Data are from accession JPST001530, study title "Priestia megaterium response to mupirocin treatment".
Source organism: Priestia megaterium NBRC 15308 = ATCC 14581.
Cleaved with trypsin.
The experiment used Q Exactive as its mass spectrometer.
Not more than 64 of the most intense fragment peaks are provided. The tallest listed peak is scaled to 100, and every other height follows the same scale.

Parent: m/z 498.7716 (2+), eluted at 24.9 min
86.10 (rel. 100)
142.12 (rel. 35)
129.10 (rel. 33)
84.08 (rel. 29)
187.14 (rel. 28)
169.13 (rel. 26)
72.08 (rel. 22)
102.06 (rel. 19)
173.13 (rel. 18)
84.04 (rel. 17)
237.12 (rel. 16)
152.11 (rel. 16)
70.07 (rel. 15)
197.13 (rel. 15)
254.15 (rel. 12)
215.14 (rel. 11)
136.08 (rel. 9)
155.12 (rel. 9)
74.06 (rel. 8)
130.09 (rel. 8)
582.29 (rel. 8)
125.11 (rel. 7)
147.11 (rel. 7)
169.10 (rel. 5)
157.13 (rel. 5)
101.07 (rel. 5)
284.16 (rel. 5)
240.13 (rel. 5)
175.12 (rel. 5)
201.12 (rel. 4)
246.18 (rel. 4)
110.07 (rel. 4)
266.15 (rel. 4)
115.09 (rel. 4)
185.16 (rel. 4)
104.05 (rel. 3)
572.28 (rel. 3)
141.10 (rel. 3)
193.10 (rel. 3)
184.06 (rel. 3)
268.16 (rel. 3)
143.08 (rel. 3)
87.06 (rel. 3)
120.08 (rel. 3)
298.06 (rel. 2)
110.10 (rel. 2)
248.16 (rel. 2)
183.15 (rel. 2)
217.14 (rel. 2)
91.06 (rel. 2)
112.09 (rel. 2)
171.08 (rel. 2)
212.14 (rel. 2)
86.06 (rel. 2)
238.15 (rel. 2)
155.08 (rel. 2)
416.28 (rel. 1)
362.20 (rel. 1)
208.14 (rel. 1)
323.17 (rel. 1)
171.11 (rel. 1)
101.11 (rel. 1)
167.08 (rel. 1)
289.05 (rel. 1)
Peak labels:
147.11: y1
248.16: y2
362.20: y3
582.29: y5
215.14: b2
129.10: y1-H2O
130.09: y1-NH3
197.13: b2-H2O
284.16: b3-H2O
187.14: a2
74.06: T immonium
84.08: K-NH3 immonium
86.10: L/I immonium
87.06: N immonium
101.11: K immonium
136.08: Y immonium
What it could be: {"LTSLGYNTK": "98%"}
PTMs: none; Theoretical neutral mass: 995.5288 Da; Precursor error: -0.1 ppm; Intensity explained: 46%; Cleavages seen: 5 of 8; Protein: L,D-transpeptidase catalytic domain protein (BG04_3319, A0A0B6AJ76)